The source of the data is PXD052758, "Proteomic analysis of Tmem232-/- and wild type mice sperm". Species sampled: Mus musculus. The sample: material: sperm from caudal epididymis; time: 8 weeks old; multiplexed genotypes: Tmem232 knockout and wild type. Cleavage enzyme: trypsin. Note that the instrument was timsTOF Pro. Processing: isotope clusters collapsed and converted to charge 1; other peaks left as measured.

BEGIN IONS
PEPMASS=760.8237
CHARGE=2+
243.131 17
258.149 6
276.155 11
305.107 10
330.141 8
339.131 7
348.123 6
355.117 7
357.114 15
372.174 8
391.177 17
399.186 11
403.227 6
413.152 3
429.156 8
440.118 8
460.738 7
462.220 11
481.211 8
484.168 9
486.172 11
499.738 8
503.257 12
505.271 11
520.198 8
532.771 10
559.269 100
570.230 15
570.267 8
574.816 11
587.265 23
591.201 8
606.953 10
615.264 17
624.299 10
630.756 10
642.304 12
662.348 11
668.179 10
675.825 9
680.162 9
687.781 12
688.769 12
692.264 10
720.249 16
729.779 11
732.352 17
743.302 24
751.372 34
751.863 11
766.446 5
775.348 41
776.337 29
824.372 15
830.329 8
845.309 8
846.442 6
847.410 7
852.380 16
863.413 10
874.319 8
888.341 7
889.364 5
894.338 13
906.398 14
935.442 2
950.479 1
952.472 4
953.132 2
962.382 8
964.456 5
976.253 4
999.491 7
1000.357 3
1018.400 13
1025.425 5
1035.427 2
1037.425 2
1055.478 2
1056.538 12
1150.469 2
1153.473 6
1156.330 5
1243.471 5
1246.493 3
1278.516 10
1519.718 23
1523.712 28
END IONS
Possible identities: {"LEENEMDTPAN(deam)EK": 0.98}
Modified residues: deamidation on N11; Elemental formula: C61H97N15O28S; Calculated monoisotopic mass: 1519.6348 Da; Precursor mass error: -1.3 ppm; Share of listed intensity explained: 33%; Bonds covered: 9 of 12; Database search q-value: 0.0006; Protein match: Equatorin (Eqtn, Q9D9V2); Taxon: Mus musculus; Measured neutral mass: 1519.633 Da; Order taken from the database: L1-E2, D7-T8, E12-K13
Fragment assignments: y2 +EK 276.155, y3 +N(deam) 391.177, y4 +A 462.220, y5 +P 559.269, y7 +DT 775.348, y8 +M 906.398, y9 +E 1035.427, y11 +EN 1278.516, b2 +LE 243.131, b3 +E 372.174, b5 +NE 615.264, b8 +MDT 962.382, y2-H2O 258.149, y6-H2O 642.304, y8-NH3 889.364, y9-NH3 1018.400, y11-H2O 2+ 630.756, a5 587.265, internal MDT 348.123